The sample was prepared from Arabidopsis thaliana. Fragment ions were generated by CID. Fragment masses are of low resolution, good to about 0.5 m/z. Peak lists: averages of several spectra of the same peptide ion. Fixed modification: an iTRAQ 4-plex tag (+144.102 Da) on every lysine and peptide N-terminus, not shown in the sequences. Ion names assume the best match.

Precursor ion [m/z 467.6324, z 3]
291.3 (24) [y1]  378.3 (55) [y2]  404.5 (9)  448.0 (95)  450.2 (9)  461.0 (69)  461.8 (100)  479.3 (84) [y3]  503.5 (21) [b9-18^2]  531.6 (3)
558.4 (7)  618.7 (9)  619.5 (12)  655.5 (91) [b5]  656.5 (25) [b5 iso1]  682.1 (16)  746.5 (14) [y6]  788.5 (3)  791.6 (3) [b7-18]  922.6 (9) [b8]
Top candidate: RLGALPGLTSK
Match probability: 0.90
Competing matches: none in contention
Modifications: only the fixed ones; Calculated mass: 1399.8755 Da; Protein match: Small ribosomal subunit protein uS4c (rps4, P56799); Residues: 14-24; Organism: Arabidopsis thaliana